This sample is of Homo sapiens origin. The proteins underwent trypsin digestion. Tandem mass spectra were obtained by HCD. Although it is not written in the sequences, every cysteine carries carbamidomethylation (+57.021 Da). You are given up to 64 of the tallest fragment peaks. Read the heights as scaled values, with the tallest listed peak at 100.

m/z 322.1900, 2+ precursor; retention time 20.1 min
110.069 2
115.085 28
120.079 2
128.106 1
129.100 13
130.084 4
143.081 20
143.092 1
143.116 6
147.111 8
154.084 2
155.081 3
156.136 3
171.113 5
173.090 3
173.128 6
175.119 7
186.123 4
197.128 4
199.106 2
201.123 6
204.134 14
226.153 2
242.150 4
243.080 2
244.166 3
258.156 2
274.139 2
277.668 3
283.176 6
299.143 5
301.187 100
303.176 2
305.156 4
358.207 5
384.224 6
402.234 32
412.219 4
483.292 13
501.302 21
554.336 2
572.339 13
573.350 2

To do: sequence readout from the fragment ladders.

Precursor m/z = 322.1900, charge = 2+, neutral mass = 642.365 Da.

With water plus a proton (19.018) as the starting point, the y ladder from the C-terminus reads:
y1 147.111: +128.093 = K
y2 204.134: +57.023 = G
y3 301.187: +97.053 = P
y4 402.234: +101.047 = T
y5 501.302: +99.068 = V
y6 572.339: +71.037 = A
What is left from the last y ion to MH+: 71.03 = A

Starting from a proton (1.007), the b series reads from the N-terminus:
b2 143.081: +142.074 = possibly A + A
b3 242.150: +99.069 = V

The matching peptide is AAVTPGK; 642.370 Da is its calculated mass.

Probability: 0.90
Ion assignments: 115.085 [a2]; 130.084 [y1-NH3]; 143.081 [b2]; 147.111 [y1]; 155.081 [internal-PG]; 171.113 [internal-AV]; 173.128 [internal-VT-CO]; 186.123 [y2-H2O]; 199.106 [internal-TP]; 201.123 [internal-VT]; 204.134 [y2]; 242.150 [b3]; 277.668 [y6-H2O^2]; 283.176 [y3-H2O]; 301.187 [y3]; 384.224 [y4-H2O]; 402.234 [y4]; 483.292 [y5-H2O]; 501.302 [y5]; 572.339 [y6]